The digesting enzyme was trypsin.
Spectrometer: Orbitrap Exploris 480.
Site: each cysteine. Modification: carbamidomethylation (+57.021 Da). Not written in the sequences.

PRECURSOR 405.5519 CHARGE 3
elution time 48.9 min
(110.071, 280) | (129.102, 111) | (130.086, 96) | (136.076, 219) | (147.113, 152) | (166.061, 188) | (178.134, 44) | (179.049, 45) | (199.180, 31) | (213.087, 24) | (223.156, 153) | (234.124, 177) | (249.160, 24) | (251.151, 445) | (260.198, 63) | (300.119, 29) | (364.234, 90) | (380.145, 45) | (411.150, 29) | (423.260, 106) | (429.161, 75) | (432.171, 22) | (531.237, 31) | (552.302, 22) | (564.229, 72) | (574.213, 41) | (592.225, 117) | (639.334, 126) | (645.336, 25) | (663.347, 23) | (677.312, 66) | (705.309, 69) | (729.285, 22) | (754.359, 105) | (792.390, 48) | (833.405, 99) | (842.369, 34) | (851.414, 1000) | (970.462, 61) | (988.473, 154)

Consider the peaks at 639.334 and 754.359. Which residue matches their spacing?
Peak-to-peak difference 115.025; matches aspartate (D), residue mass 115.027.

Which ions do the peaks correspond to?
  110.071 immonium H
  129.102 y1-H2O
  130.086 y1-NH3
  136.076 immonium Y
  147.113 y1
  199.180 a2
  213.087 int(PD)
  223.156 int(LH-CO)
  251.151 int(LH)
  260.198 y2
  300.119 int(PDS)
  364.234 b3
  380.145 int(SEY)
  423.260 y3
  429.161 int(PDSE)
  552.302 y4
  592.225 int(PDSEY)
  639.334 y5
  645.336 b6-H2O
  663.347 b6
  705.309 int(PDSEYL)
  754.359 y6
  792.390 b7
  833.405 y7-H2O
  851.414 y7
  970.462 y8-H2O
  988.473 y8

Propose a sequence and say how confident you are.
LLHPDSEYLK
Confidence in the match: 99%

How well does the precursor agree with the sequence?
Calculated m/z: 405.5520; error: -0.3 ppm.